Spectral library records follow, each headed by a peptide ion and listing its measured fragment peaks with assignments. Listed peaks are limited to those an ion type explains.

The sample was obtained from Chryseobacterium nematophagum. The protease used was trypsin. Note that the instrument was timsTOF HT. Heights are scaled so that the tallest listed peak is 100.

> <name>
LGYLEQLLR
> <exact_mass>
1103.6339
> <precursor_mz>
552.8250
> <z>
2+
Product m/z  Abund [%]    Ion
======================================
334.179      3            b3+
401.294      6            y3+
511.335      3            y4-H2O+
529.344      34           y4+
640.384      15           y5-H2O+
658.389      100          y5+
771.475      74           y6+
817.453      4            b7+
934.541      29           y7+
991.564      60           y8+
Conf.: 99%

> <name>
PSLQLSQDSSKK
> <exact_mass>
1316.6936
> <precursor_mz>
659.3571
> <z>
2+
Product m/z  Abund [%]    Ion
======================================
280.166      2            b3-H2O+
298.177      2            b3+
329.181      2            int(SLQ)
398.240      2            a4+
408.226      1            b4-H2O+
426.235      9            b4+
449.272      4            y4+
511.325      2            a5+
521.310      2            b5-H2O+
539.319      5            b5+
564.299      3            y5+
626.352      1            b6+
650.346      5            precursor-H2O++
692.360      4            y6+
761.381      2            y7-H2O+
779.390      26           y7+
869.439      3            b8+
874.464      1            y8-H2O+
892.473      23           y8+
956.466      1            b9+
1002.521     1            y9-H2O+
1003.502     6            y9-NH3+
1020.533     14           y9+
1133.615     12           y10+
1202.631     3            y11-H2O+
1220.648     14           y11+
1317.704     100          precursor+
Conf.: 99%

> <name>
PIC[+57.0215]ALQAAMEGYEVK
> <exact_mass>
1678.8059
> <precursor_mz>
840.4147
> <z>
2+
Product m/z  Abund [%]    Ion
======================================
357.210      1            y3-H2O+
371.178      4            b3+
375.222      1            y3+
442.214      2            b4+
527.306      3            a5+
555.299      3            b5+
595.307      3            y5+
683.352      9            b6+
724.353      3            y6+
737.367      3            b7-NH3+
754.391      6            b7+
791.883      2            y14++
825.440      2            b8+
831.420      3            precursor-H2O++
855.387      7            y7+
926.428      4            y8+
956.469      1            b9+
997.466      8            y9+
1125.527     15           y10+
1142.537     2            b11+
1238.618     2            y11+
1309.652     2            y12+
1310.665     4            y12+ M+1
1434.643     5            b13+
1469.686     10           y13+
1679.817     100          precursor+
Conf.: 99%